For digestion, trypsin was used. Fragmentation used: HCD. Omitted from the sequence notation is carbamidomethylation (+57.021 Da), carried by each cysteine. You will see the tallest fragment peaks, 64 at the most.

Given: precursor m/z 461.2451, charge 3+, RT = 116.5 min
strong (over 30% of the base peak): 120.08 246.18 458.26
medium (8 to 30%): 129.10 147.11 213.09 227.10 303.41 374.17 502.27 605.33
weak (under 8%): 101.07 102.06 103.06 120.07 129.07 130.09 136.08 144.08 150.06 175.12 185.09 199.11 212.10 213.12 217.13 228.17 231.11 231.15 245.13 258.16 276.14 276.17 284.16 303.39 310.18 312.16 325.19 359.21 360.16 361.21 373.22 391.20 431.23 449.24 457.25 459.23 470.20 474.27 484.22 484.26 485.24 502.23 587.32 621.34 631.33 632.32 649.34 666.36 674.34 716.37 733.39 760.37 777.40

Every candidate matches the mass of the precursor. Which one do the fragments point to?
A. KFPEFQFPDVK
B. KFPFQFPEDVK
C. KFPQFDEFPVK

(A)
b and y ions that find a matching peak: 11 for A, 5 for B and 5 for C.

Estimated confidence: confident
Peak assignments: {"120.08": "imm F", "246.18": "y2", "458.26": "y4", "129.10": "y1-H2O", "213.09": "int. PD", "605.33": "y5", "502.27": "b4", "227.10": "int. PE", "147.11": "y1", "374.17": "int. FPE", "101.07": "imm Q", "716.37": "y6-NH3", "312.16": "int. PDV", "360.16": "int. FPD", "649.34": "b5", "130.09": "y1-NH3", "228.17": "y2-H2O", "777.40": "b6", "502.23": "int. PEFQ", "276.17": "b2", "361.21": "y3", "199.11": "int. PE-CO", "587.32": "y5-H2O", "245.13": "int. FP", "276.14": "int. FQ", "485.24": "b4-NH3", "102.06": "imm E", "217.13": "int. FP-CO", "459.23": "int. FPDV", "760.37": "b6-NH3", "258.16": "b2-H2O", "185.09": "int. PD-CO", "631.33": "b5-H2O", "474.27": "a4", "621.34": "a5", "632.32": "b5-NH3", "373.22": "b3", "484.26": "b4-H2O", "733.39": "y6"}